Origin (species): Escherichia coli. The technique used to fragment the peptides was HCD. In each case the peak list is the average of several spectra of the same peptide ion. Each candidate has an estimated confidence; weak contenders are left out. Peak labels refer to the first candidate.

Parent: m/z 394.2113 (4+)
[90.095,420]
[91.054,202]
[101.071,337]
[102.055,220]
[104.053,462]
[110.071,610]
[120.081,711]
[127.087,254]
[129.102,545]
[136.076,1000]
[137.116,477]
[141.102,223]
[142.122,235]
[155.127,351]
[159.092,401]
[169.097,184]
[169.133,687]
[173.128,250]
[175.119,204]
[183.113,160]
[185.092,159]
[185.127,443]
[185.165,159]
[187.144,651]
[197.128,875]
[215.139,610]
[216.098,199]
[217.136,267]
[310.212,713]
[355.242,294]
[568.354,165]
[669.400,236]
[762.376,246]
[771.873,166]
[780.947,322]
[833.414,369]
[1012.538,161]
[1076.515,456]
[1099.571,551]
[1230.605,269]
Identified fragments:
104.05: immonium M
137.12: y1-H2O
155.13: y1
187.14: a2
197.13: b2-H2O
215.14: b2
310.21: b3-H2O
355.24: y3
568.35: y5
669.40: y6
1012.54: y9
1099.57: y10
Candidates:
- LTLM[Oxidation]SDDLTNVTVK[Label:13C(6)15N(2)]	99%
PTMs: oxidation on M4 and a heavy SILAC label on K14 | Share of listed intensity explained: 36% | Protein match: Uncharacterized lipoprotein YedD (yedD, P31063) | Location: 80-93 | Organism: Escherichia coli | Residues the ladder does not order: L1-T2, L3-M4, D6-L8, N10-V11, T12-V13